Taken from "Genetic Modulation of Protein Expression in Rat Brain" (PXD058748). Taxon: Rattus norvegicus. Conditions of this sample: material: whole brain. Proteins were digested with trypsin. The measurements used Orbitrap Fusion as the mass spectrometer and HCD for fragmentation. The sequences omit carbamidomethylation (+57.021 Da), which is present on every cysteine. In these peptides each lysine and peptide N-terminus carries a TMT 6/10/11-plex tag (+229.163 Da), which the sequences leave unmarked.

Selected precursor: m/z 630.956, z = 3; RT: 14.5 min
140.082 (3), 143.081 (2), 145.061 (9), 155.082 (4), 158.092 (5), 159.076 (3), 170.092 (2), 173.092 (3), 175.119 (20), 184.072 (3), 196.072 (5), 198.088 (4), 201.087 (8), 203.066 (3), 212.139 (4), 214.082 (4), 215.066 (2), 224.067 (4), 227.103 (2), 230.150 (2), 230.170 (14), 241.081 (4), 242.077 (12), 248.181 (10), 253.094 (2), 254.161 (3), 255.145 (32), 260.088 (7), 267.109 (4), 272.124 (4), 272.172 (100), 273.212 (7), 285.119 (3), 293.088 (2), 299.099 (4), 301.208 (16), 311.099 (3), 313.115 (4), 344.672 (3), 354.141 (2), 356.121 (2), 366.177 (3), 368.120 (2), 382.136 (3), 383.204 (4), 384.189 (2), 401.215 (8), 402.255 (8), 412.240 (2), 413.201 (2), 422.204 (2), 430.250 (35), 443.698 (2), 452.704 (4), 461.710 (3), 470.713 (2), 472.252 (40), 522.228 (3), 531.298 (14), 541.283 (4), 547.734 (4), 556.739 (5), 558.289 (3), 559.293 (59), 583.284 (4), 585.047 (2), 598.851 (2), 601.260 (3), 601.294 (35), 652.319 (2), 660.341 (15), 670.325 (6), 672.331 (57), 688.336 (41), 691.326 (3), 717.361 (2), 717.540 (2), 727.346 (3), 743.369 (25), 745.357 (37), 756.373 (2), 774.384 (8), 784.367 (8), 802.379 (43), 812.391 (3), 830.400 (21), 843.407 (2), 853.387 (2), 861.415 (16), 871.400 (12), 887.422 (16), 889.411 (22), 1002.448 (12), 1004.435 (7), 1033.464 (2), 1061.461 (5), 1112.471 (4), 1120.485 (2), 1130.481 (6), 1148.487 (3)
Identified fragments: y1 +R (175.119), y2 +P (272.172), y3 +E (401.215), y4 +A (472.252), y5 +E (601.294), y6 +A (672.331), y7 +A (743.369), y8 +S (830.400), y9 +G (887.422), y10 +D (1002.448), b1 +A (301.208), b2 +E (430.250), b3 +E (559.293), b4 +E (688.336), b5 +G (745.357), b6 +G (802.379), b7 +S (889.411), b8 +D (1004.435), b9 +G (1061.461), b10 +S (1148.487), y1-17 (158.092), y2-18 (254.161), y2-17 (255.145), y3-18 (383.204), y3-17 (384.189), y5-18 (583.284), y8-18 (812.391), b2-18 (412.240), b3-18 (541.283), b4-18 (670.325), b5-18 (727.346), b6-18 (784.367), b7-18 (871.400), b10-18 (1130.481), a1 (273.212), a2 (402.255), a3 (531.298), a4 (660.341), a5 (717.361), a6 (774.384), a7 (861.415), a9 (1033.464), internal AA (143.081), internal GS (145.061), internal SA (159.076), internal AE-28 (173.092), internal AE (201.087), internal SD (203.066), internal EP (227.103), internal GSD-18 (242.077), internal GSD (260.088), internal AAE (272.124), intact tag (230.170)
Sequence: AEEEGGSDGSAAEAEPR (near certain)
Elemental formula: C72[13C]4H120N21[15N]O34
Cleavages seen: 16 of 16
Taxon: Rattus norvegicus
Precursor neutral mass: 1889.846 Da
Residues the ladder does not order: none